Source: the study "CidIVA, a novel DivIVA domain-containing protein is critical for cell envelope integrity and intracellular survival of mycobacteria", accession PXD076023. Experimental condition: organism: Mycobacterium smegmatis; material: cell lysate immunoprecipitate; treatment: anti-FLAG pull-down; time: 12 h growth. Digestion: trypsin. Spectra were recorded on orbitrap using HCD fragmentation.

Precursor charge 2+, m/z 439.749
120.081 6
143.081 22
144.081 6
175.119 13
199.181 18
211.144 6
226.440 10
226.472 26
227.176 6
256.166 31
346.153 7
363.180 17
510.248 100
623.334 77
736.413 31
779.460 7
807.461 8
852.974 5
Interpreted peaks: 120.081: imm. F, 143.081: b2, 175.119: y1, 199.181: int(LL-CO), 227.176: int(LL), 256.166: b3, 346.153: y3-NH3, 363.180: y3, 510.248: y4, 623.334: y5, 736.413: y6, 807.461: y7
Suggested sequence: AALLFGMR (prob. 99%)
PTMs: none
Formula: C40H67N11O9S
Theoretical neutral mass: 877.4844 Da
Bond coverage: 6 of 7
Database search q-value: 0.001